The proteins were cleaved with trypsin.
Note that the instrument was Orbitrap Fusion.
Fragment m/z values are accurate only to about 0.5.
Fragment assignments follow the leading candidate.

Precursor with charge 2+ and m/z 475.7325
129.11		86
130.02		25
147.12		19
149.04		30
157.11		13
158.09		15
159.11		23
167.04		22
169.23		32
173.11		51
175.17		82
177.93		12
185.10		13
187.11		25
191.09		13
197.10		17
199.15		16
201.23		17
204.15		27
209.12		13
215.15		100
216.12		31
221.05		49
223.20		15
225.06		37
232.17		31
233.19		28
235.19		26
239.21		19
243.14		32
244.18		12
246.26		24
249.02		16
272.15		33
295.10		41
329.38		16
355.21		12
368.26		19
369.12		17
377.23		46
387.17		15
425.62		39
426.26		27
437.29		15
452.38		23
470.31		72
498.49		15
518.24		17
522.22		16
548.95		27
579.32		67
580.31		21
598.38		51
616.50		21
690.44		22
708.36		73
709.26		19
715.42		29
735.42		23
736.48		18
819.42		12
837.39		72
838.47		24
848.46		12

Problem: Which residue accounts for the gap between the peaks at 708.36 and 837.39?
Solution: The peaks are 129.03 apart, matching glutamate (E) with residue mass 129.04.

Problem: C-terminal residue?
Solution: Arginine, written R.

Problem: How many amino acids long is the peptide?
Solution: It has 8 residues.

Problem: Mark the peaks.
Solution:
157.11	y1-H2O
158.09	y1-NH3
175.17	y1
215.15	a2
225.06	b2-H2O
243.14	b2
522.22	y4
579.32	y5
580.31	y5 M+1
708.36	y6
709.26	y6 M+1
819.42	y7-H2O
837.39	y7
838.47	y7 M+1

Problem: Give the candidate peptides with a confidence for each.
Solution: IEEGAFER (99%)

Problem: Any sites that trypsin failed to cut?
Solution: Count: 0.

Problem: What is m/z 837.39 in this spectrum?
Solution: That peak, m/z 837.39, is y7: the last 7 residues (EEGAFER), charge 1+.

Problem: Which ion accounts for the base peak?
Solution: m/z 215.15 is due to a2, that is, the first 2 residues (IE), charge 1+, minus CO.